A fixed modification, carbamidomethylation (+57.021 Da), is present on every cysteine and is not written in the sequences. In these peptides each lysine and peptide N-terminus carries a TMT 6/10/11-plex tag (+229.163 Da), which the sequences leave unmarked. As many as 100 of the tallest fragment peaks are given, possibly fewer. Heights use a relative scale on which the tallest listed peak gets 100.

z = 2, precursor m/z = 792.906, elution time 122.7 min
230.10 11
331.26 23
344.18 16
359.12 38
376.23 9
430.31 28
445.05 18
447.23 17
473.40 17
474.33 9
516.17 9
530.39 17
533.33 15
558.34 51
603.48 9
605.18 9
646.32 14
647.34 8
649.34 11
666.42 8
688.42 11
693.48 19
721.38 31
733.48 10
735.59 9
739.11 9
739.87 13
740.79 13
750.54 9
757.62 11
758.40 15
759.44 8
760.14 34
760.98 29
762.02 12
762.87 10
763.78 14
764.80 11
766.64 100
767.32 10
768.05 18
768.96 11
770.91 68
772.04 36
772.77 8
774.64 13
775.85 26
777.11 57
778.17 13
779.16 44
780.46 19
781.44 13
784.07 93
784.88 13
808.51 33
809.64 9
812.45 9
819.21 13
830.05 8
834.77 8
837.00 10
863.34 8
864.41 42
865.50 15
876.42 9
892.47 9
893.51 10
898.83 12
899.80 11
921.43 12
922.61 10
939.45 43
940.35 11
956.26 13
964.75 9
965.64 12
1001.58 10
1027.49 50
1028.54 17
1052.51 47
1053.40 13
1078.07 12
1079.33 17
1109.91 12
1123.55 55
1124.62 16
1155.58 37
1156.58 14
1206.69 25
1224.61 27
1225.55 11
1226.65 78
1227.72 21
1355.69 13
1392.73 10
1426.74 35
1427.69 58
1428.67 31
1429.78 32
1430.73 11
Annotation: 533.33 [y4], 646.32 [y5 +L], 864.41 [y7 +SM], 1027.49 [y8 +Y], 1155.58 [y9 +Q], 1226.65 [y10 +A], 359.12 [b1 +E], 430.31 [b2 +A], 558.34 [b3 +Q], 721.38 [b4 +Y], 808.51 [b5 +S], 939.45 [b6 +M], 1052.51 [b7 +L], 1123.55 [b8 +A], 1224.61 [b9 +T], 344.18 [y2-NH3], 921.43 [b6-H2O], 1206.69 [b9-H2O], 1392.73 [b10-H2O], 331.26 [a1], 530.39 [a3], 780.46 [a5], 784.07 [parent-H2O++], 809.64 [b5 isotope], 865.50 [y7 isotope], 940.35 [b6 isotope], 1028.54 [y8 isotope], 1053.40 [b7 isotope], 1124.62 [b8 isotope], 1156.58 [y9 isotope], 1225.55 [b9 isotope], 1227.72 [y10 isotope]
Peptide call: EAQYSMLATWR (confidence 99%)
Elemental formula: C68[13C]4H110N17[15N]O20S
Bond coverage: 9 of 10
Protein: Tumor necrosis factor receptor superfamily member 1A (TNFRSF1A, P19438)
Organism: Homo sapiens
Measured neutral mass: 1583.797 Da
Stretches of unproven order: W10-R11

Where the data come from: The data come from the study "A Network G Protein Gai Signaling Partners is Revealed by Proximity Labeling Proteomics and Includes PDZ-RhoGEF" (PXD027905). The sample analysed here came from Homo sapiens. Protein cleavage by trypsin. Recorded with CID fragmentation (instrument: Orbitrap Fusion). Fragments were measured at unit resolution, so match them within 0.5 m/z.